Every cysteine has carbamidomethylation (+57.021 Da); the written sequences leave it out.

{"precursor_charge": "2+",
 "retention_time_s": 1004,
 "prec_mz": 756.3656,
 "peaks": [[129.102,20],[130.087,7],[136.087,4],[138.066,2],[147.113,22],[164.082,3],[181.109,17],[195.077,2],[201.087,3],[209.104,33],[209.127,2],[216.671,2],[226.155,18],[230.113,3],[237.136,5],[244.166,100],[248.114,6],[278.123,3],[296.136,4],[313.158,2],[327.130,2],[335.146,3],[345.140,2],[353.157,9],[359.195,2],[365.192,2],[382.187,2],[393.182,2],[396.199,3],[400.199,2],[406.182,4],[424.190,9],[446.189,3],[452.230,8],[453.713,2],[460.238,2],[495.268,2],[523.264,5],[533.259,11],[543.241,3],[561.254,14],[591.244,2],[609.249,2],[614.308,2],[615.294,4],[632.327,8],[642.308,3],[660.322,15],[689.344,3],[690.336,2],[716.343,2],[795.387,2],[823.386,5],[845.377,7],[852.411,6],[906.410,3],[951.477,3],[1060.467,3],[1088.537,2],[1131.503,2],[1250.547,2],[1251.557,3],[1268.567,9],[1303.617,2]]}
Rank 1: HASQHVYTQTDPK
How sure: firm
Mods: none
Precursor mass error: +0.1 ppm
Intensity explained: 83%
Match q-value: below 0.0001
Protein's organism: Proteus mirabilis
Order not fixed by the main ion series: H1-A2, T8-Q9
Matched peaks: 244.166 [y2] | 209.104 [b2] | 147.113 [y1] | 129.102 [y1-H2O] | 226.155 [y2-H2O] | 181.109 [a2] | 660.322 [b6] | 561.254 [b5] | 533.259 [a5] | 353.157 [internal SQH] | 1268.567 [b11] | 424.190 [b4] | 632.327 [a6] | 130.087 [y1-NH3] | 852.411 [y7] | 823.386 [b7] | 237.136 [internal HV] | 296.136 [b3] | 406.182 [b4-H2O] | 396.199 [a4] | 689.344 [y6] | 642.308 [b6-H2O] | 1251.557 [b11-H2O isotope] | 446.189 [internal TQTD] | 335.146 [internal SQH-H2O] | 230.113 [internal TQ] | 543.241 [b5-H2O] | 278.123 [b3-H2O] | 951.477 [y8] | 795.387 [a7] | 1250.547 [b11-H2O] | 400.199 [internal HVY] | 359.195 [y3] | 460.238 [y4] | 365.192 [internal QHV] | 327.130 [internal QTD-H2O] | 345.140 [internal QTD] | 1088.537 [y9] | 453.713 [b8-H2O++]

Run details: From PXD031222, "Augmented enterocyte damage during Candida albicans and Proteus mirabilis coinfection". Species listed for the study: Candida albicans and Proteus mirabilis HI4320. Peptides were produced with trypsin as the protease. Spectrometer: Q Exactive HF.